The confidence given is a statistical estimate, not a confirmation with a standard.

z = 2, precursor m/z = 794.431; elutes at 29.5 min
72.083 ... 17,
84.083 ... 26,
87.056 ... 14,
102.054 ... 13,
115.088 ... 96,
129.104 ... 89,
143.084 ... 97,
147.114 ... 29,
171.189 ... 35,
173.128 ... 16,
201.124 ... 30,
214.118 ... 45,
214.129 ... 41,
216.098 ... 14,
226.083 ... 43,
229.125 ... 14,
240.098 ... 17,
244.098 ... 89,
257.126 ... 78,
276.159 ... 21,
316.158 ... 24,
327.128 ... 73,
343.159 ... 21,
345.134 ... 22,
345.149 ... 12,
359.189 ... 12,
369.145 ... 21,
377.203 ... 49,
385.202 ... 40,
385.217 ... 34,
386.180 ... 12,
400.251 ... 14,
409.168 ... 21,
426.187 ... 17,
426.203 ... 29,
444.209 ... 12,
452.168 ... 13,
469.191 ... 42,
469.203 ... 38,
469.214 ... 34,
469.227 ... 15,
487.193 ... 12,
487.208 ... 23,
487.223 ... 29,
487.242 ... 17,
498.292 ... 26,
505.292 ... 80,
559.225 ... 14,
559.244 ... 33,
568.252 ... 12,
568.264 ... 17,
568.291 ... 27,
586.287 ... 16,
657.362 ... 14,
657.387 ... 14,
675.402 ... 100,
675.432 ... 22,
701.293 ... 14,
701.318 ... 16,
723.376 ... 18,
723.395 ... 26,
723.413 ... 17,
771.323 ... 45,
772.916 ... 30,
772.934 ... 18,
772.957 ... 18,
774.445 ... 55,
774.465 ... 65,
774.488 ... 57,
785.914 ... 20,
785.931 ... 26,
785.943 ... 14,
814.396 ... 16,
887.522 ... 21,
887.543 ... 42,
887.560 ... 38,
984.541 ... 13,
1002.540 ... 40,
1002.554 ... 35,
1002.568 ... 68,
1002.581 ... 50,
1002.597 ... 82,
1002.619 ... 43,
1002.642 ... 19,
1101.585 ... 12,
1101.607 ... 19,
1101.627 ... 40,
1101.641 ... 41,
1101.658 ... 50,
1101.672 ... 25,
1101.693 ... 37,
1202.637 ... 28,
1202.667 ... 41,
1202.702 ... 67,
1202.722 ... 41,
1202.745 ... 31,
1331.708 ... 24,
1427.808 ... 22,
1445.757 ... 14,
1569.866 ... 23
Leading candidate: [Carbamyl]-VNETVDIVGIKTEK
Confidence in the match: 0.80
Alternatives: nothing close
Observed mass: 1586.847 Da
Annotation: immonium V (72.083) | immonium N (87.056) | immonium E (102.054) | a1 (115.088) | y1-H2O (129.104) | b1 (143.084) | y1 (147.114) | a2 (229.125) | b2-NH3 (240.098) | b2 (257.126) | y2 (276.159) | y3-H2O (359.189) | b3-NH3 (369.145) | y3 (377.203) | NETV internal (444.209) | b4-H2O (469.203) | b4 (487.208) | y4 (505.292) | b5-H2O (568.264) | b5 (586.287) | y12-H2O++ (657.362) | y6-H2O (657.387) | y6 (675.402) | b6 (701.318) | y13++ (723.395) | y7 (774.465) | p-NH3++ (785.914) | b7 (814.396) | y8 (887.560) | y9 (1002.581) | y10 (1101.658) | y11 (1202.702) | y13 (1445.757)

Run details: Origin (species): Streptomyces globisporus. Mycelium sonicated in ammonium bicarbonate, TCA/acetone precipitation, DTT reduction, iodoacetamide alkylation, trypsin/LysC digestion; microflow C18 LC (90 min gradient) on a TripleTOF 5600, positive ESI, data-dependent acquisition. Conditions of this sample: material: mycelium; setting: rhizosphere isolate of wild medicinal plants; medium: ISP-4 broth; time: 3 days growth; extract: intracellular proteins, tryptic digest. Digested with trypsin. The mass spectrometer was TripleTOF 5600.